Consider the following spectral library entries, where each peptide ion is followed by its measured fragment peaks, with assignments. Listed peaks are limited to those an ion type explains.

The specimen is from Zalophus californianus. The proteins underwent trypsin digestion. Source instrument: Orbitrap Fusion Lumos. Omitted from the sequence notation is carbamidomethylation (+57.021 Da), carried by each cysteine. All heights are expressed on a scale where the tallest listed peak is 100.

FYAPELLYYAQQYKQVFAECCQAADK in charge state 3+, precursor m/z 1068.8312
1717.767  6 <y14>
1554.704  8 <y13>
1426.608  11 <y12>
1409.586  8 <y12-NH3>
1298.555  14 <y11>
1199.486  31 <y10>
1052.418  22 <y9>
981.381  14 <y8>
852.337  17 <y7>
692.307  10 <y6>
616.337  10 <internal-PELLY>
532.275  6 <y5>
491.227  6 <internal-YAQQ>
453.273  17 <internal-PELL>
449.129  6 <internal-CCQ>
411.226  8 <internal-APEL>
404.216  15 <y4>
382.178  7 <b3>
363.168  5 <internal-YAQ>
340.188  56 <internal-PEL>
333.178  10 <y3>
327.136  6 <internal-YY>
311.140  48 <b2>
299.141  6 <internal-YY-CO>
298.141  12 <internal-APE>
283.146  100 <a2>
262.141  9 <y2>
227.104  52 <internal-PE>
199.109  16 <internal-PE-CO>
169.098  7 <internal-AP>
147.113  7 <y1>
136.076  57 <imm(Y)>
133.043  6 <imm(C(cam))>
129.103  13 <y1-H2O>
120.081  40 <imm(F)>
101.071  6 <imm(Q)>
Est. probability: 0.99

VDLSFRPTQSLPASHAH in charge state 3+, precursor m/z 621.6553
1131.584  17 <b10>
1113.574  14 <b10-H2O>
619.299  100 <y6>
522.246  16 <y5>
464.228  42 <internal-PASHA>
451.208  18 <y4>
393.191  16 <internal-PASH>
364.176  17 <y3>
310.153  27 <y6++>
296.138  14 <internal-ASH>
227.115  41 <y2>
215.104  55 <b2>
209.105  21 <y2-H2O>
201.125  14 <internal-LS>
187.109  36 <a2>
169.098  31 <internal-PA>
156.078  60 <y1>
110.072  52 <imm(H)>
Est. probability: 0.99